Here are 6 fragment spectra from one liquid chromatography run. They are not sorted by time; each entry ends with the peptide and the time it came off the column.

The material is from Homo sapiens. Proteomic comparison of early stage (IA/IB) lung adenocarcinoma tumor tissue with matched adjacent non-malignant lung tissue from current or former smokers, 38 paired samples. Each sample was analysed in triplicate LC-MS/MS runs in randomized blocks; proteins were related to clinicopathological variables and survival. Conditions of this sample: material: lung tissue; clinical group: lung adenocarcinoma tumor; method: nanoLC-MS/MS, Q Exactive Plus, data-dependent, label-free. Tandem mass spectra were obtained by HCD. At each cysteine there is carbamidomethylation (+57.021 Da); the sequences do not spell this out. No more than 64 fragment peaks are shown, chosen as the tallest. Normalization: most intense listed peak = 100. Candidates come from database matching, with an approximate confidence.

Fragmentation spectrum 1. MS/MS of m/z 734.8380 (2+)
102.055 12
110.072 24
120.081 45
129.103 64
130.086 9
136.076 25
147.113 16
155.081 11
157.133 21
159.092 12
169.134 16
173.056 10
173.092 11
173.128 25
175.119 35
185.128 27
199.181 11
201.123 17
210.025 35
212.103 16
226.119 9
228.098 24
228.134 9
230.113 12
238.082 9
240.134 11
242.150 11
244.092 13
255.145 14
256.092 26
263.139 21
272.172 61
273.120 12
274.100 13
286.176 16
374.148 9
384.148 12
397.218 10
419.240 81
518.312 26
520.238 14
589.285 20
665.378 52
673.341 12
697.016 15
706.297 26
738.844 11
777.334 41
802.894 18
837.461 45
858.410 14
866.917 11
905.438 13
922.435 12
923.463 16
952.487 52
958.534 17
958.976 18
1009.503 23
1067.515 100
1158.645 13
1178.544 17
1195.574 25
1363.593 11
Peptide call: DGTQN[Deamidated]DTAFVFPR
Reliability: 99%
Ion assignments: 175.119 is y1, 272.172 is y2, 419.240 is y3, 518.312 is y4, 665.378 is y5, 837.461 is y7, 952.487 is y8, 1067.515 is y9, 1195.574 is y10, 173.056 is b2, 255.145 is y2-NH3, 1178.544 is y10-NH3, 589.285 is y10-H2O^2, 256.092 is b3-H2O, 384.148 is b4-H2O, 155.081 is internal-TA-H2O, 173.092 is internal-TA, 212.103 is internal-TQ-H2O, 230.113 is internal-TQ, 244.092 is internal-QN[Deamidated], 120.081 is immonium F
Retention time: 63.0 min

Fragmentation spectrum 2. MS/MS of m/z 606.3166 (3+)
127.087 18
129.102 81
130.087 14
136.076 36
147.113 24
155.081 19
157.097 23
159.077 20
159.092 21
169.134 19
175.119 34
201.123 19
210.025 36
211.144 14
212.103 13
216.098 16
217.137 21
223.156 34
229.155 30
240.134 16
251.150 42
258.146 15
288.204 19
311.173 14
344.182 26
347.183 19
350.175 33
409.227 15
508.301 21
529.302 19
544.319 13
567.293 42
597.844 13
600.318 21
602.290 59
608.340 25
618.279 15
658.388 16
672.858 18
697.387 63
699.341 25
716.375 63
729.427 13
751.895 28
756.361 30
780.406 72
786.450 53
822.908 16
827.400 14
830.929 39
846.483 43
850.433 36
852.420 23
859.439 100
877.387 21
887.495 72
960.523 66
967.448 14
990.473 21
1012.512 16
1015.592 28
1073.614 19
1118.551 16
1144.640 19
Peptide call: VGTGASEAEKTGAQELLR
Reliability: 99%
Ion assignments: 175.119 is y1, 288.204 is y2, 658.388 is y5, 729.427 is y6, 786.450 is y7, 887.495 is y8, 1015.592 is y9, 508.301 is y9^2, 1144.640 is y10, 608.340 is y11^2, 672.858 is y12^2, 716.375 is y13^2, 751.895 is y14^2, 780.406 is y15^2, 830.929 is y16^2, 859.439 is y17^2, 157.097 is b2, 258.146 is b3, 850.433 is y17-H2O^2, 240.134 is b3-H2O, 129.102 is a2, 600.318 is parent-H2O^3, 159.077 is internal-GT, 216.098 is internal-GTG
Retention time: 45.9 min

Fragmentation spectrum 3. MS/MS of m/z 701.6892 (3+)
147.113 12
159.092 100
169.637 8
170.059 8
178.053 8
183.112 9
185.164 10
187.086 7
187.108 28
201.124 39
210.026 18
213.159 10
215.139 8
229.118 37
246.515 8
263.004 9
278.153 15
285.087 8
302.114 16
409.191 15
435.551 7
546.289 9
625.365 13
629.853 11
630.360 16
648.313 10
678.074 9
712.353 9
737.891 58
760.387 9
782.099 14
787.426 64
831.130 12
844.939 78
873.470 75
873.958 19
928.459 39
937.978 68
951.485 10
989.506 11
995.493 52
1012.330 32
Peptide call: LDWDVSELRPILQEMMK
Reliability: 99%
Ion assignments: 147.113 is y1, 278.153 is y2, 409.191 is y3, 989.506 is y8, 629.853 is y10^2, 737.891 is y12^2, 787.426 is y13^2, 844.939 is y14^2, 937.978 is y15^2, 995.493 is y16^2, 229.118 is b2, 201.124 is a2, 187.108 is internal-VS, 302.114 is internal-DW, 159.092 is immonium W, 630.360 is y10^2 M+1
Retention time: 103.1 min

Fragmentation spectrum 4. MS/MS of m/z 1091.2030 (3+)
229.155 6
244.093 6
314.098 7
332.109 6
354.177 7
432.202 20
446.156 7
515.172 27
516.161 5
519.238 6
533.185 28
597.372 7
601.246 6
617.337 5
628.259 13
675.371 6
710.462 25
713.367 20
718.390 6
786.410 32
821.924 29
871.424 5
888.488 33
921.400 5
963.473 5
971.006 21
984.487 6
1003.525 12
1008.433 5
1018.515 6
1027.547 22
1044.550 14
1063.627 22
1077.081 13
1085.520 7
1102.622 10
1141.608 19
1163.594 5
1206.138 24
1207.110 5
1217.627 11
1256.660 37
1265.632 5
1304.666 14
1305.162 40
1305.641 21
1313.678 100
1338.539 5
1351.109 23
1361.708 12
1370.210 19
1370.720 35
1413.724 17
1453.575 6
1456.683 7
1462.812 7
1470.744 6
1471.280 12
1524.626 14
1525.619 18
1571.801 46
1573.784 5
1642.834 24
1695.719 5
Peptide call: DSENSINTEEVINAIAPEKDVDGLTSINAGR
Reliability: 99%
Ion assignments: 617.337 is y6, 718.390 is y7, 888.488 is y9, 1003.525 is y10, 1217.627 is y12, 1571.801 is y15, 786.410 is y15^2, 1642.834 is y16, 821.924 is y16^2, 971.006 is y19^2, 1027.547 is y20^2, 1077.081 is y21^2, 1141.608 is y22^2, 1206.138 is y23^2, 1256.660 is y24^2, 1313.678 is y25^2, 1370.210 is y26^2, 1413.724 is y27^2, 1470.744 is y28^2, 332.109 is b3, 446.156 is b4, 533.185 is b5, 1085.520 is b20^2, 1304.666 is y25-H2O^2, 1305.162 is y25-NH3^2, 1361.708 is y26-NH3^2, 314.098 is b3-H2O, 515.172 is b5-H2O, 516.161 is b5-NH3, 628.259 is b6-H2O, 244.093 is internal-EN, 1370.720 is y26^2 M+1
Retention time: 84.1 min

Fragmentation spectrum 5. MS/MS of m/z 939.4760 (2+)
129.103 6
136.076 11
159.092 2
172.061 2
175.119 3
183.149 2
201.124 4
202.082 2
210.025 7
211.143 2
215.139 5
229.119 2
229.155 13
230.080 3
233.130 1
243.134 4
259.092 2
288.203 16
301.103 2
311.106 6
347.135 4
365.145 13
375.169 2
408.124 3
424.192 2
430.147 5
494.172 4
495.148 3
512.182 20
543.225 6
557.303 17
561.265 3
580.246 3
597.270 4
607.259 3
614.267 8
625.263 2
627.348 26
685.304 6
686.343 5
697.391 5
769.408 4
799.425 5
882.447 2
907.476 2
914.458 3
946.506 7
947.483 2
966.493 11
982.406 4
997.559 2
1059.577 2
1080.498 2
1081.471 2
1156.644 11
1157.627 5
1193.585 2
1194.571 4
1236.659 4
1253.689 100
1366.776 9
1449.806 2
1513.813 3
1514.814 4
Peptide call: NSYM[Oxidation]LPPLFLEPGDLR
Reliability: 99%
Ion assignments: 175.119 is y1, 288.203 is y2, 557.303 is y5, 686.343 is y6, 799.425 is y7, 946.506 is y8, 1059.577 is y9, 1156.644 is y10, 1253.689 is y11, 627.348 is y11^2, 1366.776 is y12, 1513.813 is y13, 882.447 is y15^2, 202.082 is b2, 365.145 is b3, 512.182 is b4, 625.263 is b5, 1236.659 is y11-NH3, 1449.806 is y13-CH4SO, 347.135 is b3-H2O, 494.172 is b4-H2O, 495.148 is b4-NH3, 561.265 is b5-CH4SO, 607.259 is b5-H2O, 914.458 is b8-H2O, 597.270 is a5, 907.476 is parent-CH4SO^2, 183.149 is internal-LP-CO, 201.124 is internal-DL-CO, 211.143 is internal-LP, 215.139 is internal-LE-CO, 229.119 is internal-DL, 243.134 is internal-LE, 311.106 is internal-YM[Oxidation], 424.192 is internal-YM[Oxidation]L, 697.391 is internal-PPLFLE, 136.076 is immonium Y, 1514.814 is y13 M+1
Retention time: 89.5 min

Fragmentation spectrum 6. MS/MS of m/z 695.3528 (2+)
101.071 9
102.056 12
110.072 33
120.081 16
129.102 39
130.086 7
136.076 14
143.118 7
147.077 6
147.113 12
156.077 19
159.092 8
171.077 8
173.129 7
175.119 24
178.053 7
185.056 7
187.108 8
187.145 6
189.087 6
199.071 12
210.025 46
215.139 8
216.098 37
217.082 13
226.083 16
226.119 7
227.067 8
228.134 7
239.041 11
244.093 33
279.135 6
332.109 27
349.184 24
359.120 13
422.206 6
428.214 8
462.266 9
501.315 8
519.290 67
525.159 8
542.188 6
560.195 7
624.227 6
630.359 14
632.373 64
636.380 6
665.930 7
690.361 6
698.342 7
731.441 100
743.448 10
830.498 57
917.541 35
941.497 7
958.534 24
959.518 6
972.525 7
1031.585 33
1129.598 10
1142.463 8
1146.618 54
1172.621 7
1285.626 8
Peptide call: NEDNSVVLGISSR
Reliability: 99%
Ion assignments: 175.119 is y1, 349.184 is y3, 462.266 is y4, 519.290 is y5, 632.373 is y6, 731.441 is y7, 917.541 is y9, 1031.585 is y10, 1146.618 is y11, 244.093 is b2, 359.120 is b3, 560.195 is b5, 226.083 is b2-H2O, 227.067 is b2-NH3, 542.188 is b5-H2O, 216.098 is a2, 187.108 is internal-SV, 102.056 is immonium E
Retention time: 48.1 min